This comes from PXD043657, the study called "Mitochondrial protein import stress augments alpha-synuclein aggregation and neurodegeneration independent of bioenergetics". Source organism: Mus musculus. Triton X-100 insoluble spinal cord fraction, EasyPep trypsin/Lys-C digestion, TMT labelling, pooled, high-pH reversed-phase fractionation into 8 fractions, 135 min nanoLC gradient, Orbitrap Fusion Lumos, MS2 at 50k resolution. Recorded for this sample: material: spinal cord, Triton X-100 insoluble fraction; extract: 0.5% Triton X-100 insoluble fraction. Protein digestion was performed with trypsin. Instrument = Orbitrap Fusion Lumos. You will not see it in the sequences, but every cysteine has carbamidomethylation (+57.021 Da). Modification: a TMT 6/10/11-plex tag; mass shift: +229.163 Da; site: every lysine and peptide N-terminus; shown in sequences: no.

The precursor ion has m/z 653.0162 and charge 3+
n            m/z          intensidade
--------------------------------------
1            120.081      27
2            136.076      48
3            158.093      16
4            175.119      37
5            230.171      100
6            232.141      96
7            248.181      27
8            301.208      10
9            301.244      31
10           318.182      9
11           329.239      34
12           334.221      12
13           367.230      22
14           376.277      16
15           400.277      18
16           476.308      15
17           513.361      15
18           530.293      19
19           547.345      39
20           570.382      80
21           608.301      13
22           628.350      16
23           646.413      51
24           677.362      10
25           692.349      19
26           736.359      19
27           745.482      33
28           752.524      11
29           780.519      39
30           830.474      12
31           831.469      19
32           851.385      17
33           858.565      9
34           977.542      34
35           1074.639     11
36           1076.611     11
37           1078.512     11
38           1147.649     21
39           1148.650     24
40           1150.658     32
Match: LM[Oxidation]SDLSAYGSSIQALR
Conf.: about even
Neutral mass: 1956.027 Da
Ions assigned: 175.119: y1, 831.469: y8, 692.349: b4, 158.093: y1-NH3, 628.350: b4-CH4SO, 136.076: imm Y, 230.171: whole tag